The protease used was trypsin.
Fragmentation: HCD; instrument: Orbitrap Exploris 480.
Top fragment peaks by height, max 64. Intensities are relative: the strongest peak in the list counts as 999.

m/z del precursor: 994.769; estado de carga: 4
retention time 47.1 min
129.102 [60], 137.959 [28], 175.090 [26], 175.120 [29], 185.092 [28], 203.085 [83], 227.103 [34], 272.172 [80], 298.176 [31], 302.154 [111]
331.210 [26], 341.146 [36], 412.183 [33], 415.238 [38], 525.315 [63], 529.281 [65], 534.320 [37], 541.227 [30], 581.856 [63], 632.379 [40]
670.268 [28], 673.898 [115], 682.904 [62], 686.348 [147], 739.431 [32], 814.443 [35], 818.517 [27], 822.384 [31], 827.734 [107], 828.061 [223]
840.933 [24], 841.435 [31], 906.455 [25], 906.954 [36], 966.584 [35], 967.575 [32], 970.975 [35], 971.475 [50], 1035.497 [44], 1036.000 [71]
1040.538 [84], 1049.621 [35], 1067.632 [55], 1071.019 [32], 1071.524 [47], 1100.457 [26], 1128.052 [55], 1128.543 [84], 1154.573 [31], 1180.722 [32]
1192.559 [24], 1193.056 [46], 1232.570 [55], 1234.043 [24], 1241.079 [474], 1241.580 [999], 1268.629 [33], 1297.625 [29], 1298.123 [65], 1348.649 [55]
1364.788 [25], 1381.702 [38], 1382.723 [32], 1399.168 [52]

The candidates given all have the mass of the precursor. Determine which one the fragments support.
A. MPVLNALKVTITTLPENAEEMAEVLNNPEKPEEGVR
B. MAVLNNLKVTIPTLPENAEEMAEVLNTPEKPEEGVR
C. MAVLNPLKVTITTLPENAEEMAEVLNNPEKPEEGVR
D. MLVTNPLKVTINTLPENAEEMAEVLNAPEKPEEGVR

Option C. Matches among the b and y ions: 23 for A, 9 for B, 25 for C and 5 for D.

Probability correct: 0.99
Peak labels: 175.120 y1 | 331.210 y3 | 686.348 y6 | 814.443 y7 | 1040.538 y9 | 1154.573 y10 | 1268.629 y11 | 1381.702 y12 | 840.933 y15^2 | 906.455 y16^2 | 970.975 y17^2 | 1035.497 y18^2 | 1071.019 y19^2 | 1192.559 y21^2 | 1241.079 y22^2 | 827.734 y22^3 | 1297.625 y23^2 | 203.085 b2 | 302.154 b3 | 415.238 b4 | 529.281 b5 | 966.584 b9 | 1067.632 b10 | 534.320 b10^2 | 1180.722 b11 | 1232.570 y22-17^2 | 1049.621 b10-18 | 525.315 b10-18^2 | 581.856 b11-18^2 | 632.379 b12-18^2 | 682.904 b13-18^2 | 175.090 a2 | 227.103 internal PE | 341.146 internal PEN | 412.183 internal PENA | 541.227 internal PENAE | 670.268 internal PENAEE | 828.061 y22^3+i | 841.435 y15^2+i | 906.954 y16^2+i | 971.475 y17^2+i | 1036.000 y18^2+i | 1071.524 y19^2+i | 1193.056 y21^2+i | 1241.580 y22^2+i | 1298.123 y23^2+i